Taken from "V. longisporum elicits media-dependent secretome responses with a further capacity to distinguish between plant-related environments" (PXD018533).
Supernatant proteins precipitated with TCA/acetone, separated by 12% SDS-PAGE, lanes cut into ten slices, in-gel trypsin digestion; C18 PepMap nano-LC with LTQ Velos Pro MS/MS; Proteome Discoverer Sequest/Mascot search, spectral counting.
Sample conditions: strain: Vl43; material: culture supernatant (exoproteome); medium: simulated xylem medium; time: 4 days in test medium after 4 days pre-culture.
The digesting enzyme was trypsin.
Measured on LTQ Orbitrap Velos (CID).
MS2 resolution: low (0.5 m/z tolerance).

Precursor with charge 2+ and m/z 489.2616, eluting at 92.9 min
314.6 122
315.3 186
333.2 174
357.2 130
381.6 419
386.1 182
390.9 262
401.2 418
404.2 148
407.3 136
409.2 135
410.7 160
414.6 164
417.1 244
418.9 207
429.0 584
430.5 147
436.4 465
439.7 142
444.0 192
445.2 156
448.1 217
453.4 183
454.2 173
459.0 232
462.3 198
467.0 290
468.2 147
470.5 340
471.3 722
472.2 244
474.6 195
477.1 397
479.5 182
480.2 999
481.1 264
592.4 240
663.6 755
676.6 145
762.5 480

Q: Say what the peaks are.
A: 315.3 -> b3 | 436.4 -> y3 | 480.2 -> precursor-H2O 2+ | 592.4 -> y5 | 663.6 -> y6 | 762.5 -> y7

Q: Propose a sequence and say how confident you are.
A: {"NTVAGVFNR": "95%"}

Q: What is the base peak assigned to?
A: The annotation at m/z 480.2 is precursor-H2O 2+, which stands for the whole peptide after loss of water.